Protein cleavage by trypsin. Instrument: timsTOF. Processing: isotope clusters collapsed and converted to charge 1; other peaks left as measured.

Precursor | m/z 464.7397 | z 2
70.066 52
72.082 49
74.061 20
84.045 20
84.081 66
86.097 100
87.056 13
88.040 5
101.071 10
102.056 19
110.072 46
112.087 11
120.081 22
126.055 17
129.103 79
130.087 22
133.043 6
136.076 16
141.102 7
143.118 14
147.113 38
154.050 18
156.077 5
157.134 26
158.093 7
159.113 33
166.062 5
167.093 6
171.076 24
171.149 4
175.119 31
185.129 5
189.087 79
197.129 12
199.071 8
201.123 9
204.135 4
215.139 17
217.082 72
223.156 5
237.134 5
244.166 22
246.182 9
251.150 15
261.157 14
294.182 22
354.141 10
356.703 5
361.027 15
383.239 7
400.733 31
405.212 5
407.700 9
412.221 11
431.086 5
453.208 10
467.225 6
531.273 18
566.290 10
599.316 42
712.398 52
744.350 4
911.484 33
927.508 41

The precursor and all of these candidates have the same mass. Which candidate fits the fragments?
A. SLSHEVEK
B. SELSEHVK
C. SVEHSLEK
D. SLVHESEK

SELSEHVK, candidate B. In terms of matched b and y ions, the counts are 2 for A, 7 for B, 2 for C and 3 for D.

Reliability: confident
Marked peaks:
  72.082 Imm-V
  84.045 Imm-E-H2O
  84.081 Imm-K-NH3
  86.097 Imm-L/I
  102.056 Imm-E
  110.072 Imm-H
  129.103 y1-H2O
  130.087 y1-NH3
  147.113 y1
  189.087 a2
  199.071 b2-H2O
  217.082 b2
  246.182 y2
  354.141 SEH internal
  356.703 y6²⁺
  383.239 y3
  412.221 y7-H2O²⁺
  453.208 SEHV internal
  467.225 LSEH internal
  599.316 y5
  712.398 y6